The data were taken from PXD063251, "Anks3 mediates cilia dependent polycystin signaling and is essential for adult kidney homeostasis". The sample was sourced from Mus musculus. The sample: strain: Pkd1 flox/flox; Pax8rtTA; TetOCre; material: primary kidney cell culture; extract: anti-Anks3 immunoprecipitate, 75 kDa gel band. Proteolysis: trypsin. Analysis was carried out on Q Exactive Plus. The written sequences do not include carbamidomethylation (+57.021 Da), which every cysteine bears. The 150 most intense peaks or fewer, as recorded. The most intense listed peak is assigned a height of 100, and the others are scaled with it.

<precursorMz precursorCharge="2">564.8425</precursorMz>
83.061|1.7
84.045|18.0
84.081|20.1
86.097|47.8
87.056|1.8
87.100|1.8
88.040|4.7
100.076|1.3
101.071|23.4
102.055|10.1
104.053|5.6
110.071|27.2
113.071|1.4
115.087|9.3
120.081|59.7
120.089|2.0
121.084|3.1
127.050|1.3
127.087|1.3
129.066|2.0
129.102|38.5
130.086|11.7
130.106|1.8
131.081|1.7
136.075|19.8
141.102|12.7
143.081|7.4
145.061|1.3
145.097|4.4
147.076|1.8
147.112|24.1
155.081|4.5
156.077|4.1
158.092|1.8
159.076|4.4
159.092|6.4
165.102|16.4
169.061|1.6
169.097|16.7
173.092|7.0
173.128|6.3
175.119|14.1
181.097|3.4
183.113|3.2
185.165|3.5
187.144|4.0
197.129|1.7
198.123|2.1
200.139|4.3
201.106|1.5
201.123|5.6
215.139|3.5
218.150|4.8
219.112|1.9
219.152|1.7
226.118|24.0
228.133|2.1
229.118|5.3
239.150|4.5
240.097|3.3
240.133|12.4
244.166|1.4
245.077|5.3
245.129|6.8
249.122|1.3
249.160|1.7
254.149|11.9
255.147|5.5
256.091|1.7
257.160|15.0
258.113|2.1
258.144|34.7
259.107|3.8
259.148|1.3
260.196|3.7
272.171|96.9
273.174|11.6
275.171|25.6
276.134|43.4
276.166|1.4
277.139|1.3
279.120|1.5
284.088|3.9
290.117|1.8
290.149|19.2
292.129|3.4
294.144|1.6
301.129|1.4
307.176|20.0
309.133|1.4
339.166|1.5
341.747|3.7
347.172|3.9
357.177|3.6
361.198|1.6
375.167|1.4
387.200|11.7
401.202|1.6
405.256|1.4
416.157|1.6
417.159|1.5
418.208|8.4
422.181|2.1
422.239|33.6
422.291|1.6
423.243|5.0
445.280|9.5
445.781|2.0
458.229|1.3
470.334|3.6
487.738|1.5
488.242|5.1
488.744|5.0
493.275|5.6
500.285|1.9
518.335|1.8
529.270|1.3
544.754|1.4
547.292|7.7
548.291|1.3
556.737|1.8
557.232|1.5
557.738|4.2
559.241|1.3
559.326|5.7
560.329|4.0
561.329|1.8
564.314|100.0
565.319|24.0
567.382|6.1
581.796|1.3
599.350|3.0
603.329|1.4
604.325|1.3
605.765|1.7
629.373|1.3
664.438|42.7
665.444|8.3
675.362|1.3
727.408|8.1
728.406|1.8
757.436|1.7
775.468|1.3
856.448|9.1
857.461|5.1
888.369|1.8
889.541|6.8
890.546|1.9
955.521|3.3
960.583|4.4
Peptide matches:
#1 APAPQPPPILK 99%
Calculated mass: 1127.6703 Da
Precursor mass error: +0.1 ppm
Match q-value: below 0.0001
Source protein: Transient receptor potential cation channel subfamily V member 4 (Trpv4, Q9EPK8)
Protein positions: 137-147
Measured neutral mass: 1127.670 Da
Residues the ladder does not order: A1-P2, P4-Q5, P8-I9
Peaks accounted for: 86.097 = Imm-L/I, 664.438 = y6, 129.102 = y1-18, 147.112 = y1, 101.071 = Imm-Q, 84.081 = Imm-K-17, 84.045 = Imm-Q-17, 169.097 = b2, 141.102 = a2, 240.133 = b3, 130.086 = y1-17, 445.280 = y8^2, 665.444 = y6 isotope, 889.541 = y8, 567.382 = y5, 960.583 = y9, 260.196 = y2, 470.334 = y4, 445.781 = y8^2 isotope, 890.546 = y8 isotope, 87.100 = Imm-L/I isotope, 130.106 = y1-18 isotope, 775.468 = y7-17